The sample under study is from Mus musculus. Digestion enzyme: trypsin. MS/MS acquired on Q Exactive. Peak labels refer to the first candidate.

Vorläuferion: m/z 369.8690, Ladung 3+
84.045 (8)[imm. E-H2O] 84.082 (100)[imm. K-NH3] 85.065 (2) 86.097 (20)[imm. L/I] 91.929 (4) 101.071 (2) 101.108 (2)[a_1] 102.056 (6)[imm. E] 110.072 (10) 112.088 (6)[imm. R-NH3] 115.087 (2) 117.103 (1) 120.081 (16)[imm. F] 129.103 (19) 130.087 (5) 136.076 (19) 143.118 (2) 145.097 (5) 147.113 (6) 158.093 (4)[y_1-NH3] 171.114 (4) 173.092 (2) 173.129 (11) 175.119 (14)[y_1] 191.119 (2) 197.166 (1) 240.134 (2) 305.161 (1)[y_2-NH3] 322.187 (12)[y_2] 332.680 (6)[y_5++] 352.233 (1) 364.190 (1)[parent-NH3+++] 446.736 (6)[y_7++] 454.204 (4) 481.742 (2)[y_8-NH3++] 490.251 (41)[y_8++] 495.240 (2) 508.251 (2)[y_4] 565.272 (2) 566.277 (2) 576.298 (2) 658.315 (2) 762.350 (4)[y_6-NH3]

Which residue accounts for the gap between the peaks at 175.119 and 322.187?
Observed difference: 147.068. Matching residue: phenylalanine (F). Residue mass: 147.068.

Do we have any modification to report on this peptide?
No modifications to list.

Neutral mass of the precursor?
With 1.00728 as the proton mass, (m/z − 1.00728) × 3 = 1106.585 Da.

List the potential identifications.
KSLDRGEFR (0.99)